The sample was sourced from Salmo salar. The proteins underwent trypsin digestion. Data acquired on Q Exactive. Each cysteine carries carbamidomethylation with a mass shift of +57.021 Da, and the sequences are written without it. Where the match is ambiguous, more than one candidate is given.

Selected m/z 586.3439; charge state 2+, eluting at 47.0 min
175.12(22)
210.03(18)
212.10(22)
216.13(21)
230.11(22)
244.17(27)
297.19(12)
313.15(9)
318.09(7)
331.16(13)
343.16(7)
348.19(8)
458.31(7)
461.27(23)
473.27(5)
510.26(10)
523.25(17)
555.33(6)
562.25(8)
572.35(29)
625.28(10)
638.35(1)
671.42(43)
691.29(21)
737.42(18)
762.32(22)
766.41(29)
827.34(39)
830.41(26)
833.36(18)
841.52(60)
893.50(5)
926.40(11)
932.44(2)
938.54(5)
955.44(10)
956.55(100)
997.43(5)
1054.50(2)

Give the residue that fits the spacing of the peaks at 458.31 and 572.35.
Taking the difference yields 114.04, in agreement with asparagine (N), residue mass 114.04.

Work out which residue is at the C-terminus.
Arginine (R)

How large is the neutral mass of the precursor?
First m/z − 1.00728, then × 2: 1170.673 Da.

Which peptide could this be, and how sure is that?
1. SKDGLVNVALR (confidence 99%)

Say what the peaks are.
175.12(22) [y1]
210.03(18) [none]
212.10(22) [none]
216.13(21) [b2]
230.11(22) [none]
244.17(27) [none]
297.19(12) [none]
313.15(9) [b3-H2O]
318.09(7) [none]
331.16(13) [b3]
343.16(7) [none]
348.19(8) [none]
458.31(7) [y4]
461.27(23) [none]
473.27(5) [none]
510.26(10) [none]
523.25(17) [none]
555.33(6) [y5-NH3]
562.25(8) [none]
572.35(29) [y5]
625.28(10) [none]
638.35(1) [none]
671.42(43) [y6]
691.29(21) [none]
737.42(18) [none]
762.32(22) [none]
766.41(29) [none]
827.34(39) [none]
830.41(26) [none]
833.36(18) [none]
841.52(60) [y8]
893.50(5) [none]
926.40(11) [none]
932.44(2) [none]
938.54(5) [y9-H2O]
955.44(10) [none]
956.55(100) [y9]
997.43(5) [none]
1054.50(2) [none]

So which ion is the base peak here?
Assignment for m/z 956.55: y9, i.e. the last 9 residues (DGLVNVALR), charge 1+.